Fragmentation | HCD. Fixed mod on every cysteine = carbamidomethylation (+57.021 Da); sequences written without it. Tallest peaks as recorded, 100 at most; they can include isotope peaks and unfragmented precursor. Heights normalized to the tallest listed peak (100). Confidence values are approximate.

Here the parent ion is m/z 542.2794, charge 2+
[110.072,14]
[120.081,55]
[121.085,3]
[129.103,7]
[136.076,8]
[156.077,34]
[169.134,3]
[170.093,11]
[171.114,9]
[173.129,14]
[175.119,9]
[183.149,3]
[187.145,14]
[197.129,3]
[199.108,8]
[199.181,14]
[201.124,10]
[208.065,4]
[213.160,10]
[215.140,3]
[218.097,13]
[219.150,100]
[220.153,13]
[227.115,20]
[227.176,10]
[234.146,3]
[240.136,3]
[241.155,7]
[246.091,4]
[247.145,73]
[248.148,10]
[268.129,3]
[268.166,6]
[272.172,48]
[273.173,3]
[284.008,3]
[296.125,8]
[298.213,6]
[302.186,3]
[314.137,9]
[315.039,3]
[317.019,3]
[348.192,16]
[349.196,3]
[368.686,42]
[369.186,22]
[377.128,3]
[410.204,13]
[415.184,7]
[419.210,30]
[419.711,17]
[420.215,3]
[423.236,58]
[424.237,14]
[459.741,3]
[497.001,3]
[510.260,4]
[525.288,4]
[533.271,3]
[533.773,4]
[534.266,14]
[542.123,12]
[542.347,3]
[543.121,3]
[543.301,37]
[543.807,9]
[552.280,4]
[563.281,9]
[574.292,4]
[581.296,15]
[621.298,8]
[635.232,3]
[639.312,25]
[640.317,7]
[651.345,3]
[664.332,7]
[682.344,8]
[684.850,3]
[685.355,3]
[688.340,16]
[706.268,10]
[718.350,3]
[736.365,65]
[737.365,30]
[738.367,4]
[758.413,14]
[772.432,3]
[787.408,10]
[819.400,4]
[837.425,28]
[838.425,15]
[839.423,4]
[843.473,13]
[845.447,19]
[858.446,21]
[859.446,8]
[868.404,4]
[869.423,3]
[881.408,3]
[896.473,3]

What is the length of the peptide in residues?
10 amino acid residues.

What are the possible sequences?
FVTPSEPVAH
Confidence: near certain

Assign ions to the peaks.
mz,ion
156.077,y1
227.115,y2
423.236,y4
552.280,y5
639.312,y6
736.365,y7
368.686,y7^2
419.210,y8^2
247.145,b2
348.192,b3
534.266,y5-H2O
621.298,y6-H2O
718.350,y7-H2O
819.400,y8-H2O
410.204,y8-H2O^2
459.741,y9-H2O^2
219.150,a2
533.271,parent-H2O^2
169.134,int(PV-CO)
171.114,int(VA)
173.129,int(VT-CO)
197.129,int(PV)
199.108,int(TP)
201.124,int(VT)
268.166,int(PVA)
296.125,int(PSE-H2O)
314.137,int(PSE)
415.184,int(TPSE)
510.260,int(PSEPV)
581.296,int(PSEPVA)
110.072,imm. H
120.081,imm. F
121.085,imm. F+i
220.153,a2+i
248.148,b2+i
349.196,b3+i
369.186,y7^2+i
419.711,y8^2+i
420.215,y8^2+2i
424.237,y4+i
640.317,y6+i
737.365,y7+i
738.367,y7+2i

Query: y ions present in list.
y1, y2, y4, y5, y6, y7 and y8.

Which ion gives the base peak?
Ion: a2. m/z: 219.150. Corresponds to the first 2 residues (FV), charge 1+, minus CO.